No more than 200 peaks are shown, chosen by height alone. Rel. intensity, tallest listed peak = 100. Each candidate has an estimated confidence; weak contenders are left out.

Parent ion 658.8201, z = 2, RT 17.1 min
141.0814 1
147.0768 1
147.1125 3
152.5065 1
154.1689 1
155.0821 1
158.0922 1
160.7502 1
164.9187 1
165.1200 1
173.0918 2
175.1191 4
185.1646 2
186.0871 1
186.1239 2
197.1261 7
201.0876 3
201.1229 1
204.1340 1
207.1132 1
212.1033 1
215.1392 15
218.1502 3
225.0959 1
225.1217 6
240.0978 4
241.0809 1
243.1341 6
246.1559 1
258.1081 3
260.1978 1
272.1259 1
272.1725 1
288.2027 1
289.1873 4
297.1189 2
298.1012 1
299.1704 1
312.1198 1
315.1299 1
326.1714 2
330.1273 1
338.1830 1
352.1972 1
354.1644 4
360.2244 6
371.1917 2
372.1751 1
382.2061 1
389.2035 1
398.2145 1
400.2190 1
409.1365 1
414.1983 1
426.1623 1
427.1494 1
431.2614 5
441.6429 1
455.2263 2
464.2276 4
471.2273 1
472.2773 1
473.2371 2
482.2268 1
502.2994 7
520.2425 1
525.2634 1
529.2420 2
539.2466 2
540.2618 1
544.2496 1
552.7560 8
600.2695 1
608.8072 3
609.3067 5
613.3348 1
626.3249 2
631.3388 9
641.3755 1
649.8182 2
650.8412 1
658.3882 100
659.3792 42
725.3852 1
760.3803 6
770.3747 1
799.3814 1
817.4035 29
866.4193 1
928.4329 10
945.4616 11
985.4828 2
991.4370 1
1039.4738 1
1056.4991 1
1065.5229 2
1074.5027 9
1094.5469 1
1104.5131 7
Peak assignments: 147.1125 (y1 +K), 218.1502 (y2 +A), 289.1873 (y3 +A), 360.2244 (y4 +A), 431.2614 (y5 +A), 502.2994 (y6 +A), 631.3388 (y7 +E), 760.3803 (y8 +E), 817.4035 (y9 +G), 945.4616 (y10 +Q), 473.2371 (y10++), 1074.5027 (y11 +E), 243.1341 (b2 +EL), 372.1751 (b3 +E), 201.1229 (y2-NH3), 613.3348 (y7-H2O), 928.4329 (y10-NH3), 464.2276 (y10-H2O++), 1056.4991 (y11-H2O), 529.2420 (y11-NH3++), 225.1217 (b2-H2O), 354.1644 (b3-H2O), 482.2268 (b4-H2O), 539.2466 (b5-H2O), 215.1392 (a2), 649.8182 (precursor-H2O++), 158.0922 (int QG-CO), 173.0918 (int EA-CO), 186.0871 (int QG), 201.0876 (int EA), 240.0978 (int EQ-H2O), 258.1081 (int EQ), 272.1259 (int EAA), 297.1189 (int EQG-H2O), 312.1198 (int EEA-H2O), 315.1299 (int EQG), 330.1273 (int EEA), 371.1917 (int LEQ)
Best candidate: ELEQGEEAAAAAK
Posterior probability: 99%
Modifications: none
Molecular formula: C54H89N15O23
Precursor mass error: +0.1 ppm
Matched intensity: 42%
Cleavages seen: 11 of 12
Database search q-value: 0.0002
Order taken from the database: E1-L2

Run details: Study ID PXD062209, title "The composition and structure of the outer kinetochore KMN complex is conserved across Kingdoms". Organism of origin: Arabidopsis thaliana. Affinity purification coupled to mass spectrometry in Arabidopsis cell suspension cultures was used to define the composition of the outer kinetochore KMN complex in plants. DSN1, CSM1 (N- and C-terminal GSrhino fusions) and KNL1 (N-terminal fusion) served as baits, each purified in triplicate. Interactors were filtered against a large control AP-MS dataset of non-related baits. Recorded for this sample: material: cell suspension culture; extract: GSrhino affinity purification, on-bead digest. The digest was prepared with trypsin. The measurements were made on Q Exactive.